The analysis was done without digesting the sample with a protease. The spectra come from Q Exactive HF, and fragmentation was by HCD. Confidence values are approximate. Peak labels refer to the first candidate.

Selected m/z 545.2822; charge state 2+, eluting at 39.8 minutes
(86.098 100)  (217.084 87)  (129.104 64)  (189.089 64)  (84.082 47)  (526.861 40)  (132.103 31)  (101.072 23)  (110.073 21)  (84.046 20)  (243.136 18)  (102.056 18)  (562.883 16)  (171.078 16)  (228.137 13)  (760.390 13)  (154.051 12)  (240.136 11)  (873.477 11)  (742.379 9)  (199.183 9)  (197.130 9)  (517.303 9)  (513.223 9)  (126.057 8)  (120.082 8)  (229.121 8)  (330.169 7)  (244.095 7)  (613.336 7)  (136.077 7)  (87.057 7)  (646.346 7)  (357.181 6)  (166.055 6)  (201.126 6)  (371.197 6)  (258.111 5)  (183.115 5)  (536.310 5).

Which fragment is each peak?
84.046: imm(E-H2O); 84.082: imm(K-NH3); 86.098: imm(L/I); 87.057: imm(N); 101.072: imm(Q); 102.056: imm(E); 132.103: y1; 189.089: a2; 217.084: b2; 228.137: LN internal; 243.136: y2-H2O; 244.095: NE internal; 258.111: QE internal; 330.169: b3; 357.181: ELN internal; 371.197: y3-H2O; 517.303: y4; 646.346: y5; 742.379: y6-H2O; 760.390: y6; 873.477: y7

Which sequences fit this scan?
SELNEKQEL (prob. 99%)

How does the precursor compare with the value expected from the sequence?
Calculated m/z 545.2748 implies an error of +13.6 ppm.

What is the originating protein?
Optineurin (OPTN, Q96CV9), residues 346 to 354.

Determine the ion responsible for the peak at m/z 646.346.
m/z 646.346 is identified as y5, representing the last 5 residues (EKQEL), charge 1+.

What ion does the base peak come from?
m/z 86.098, ion imm(L/I), the immonium ion of leucine or isoleucine.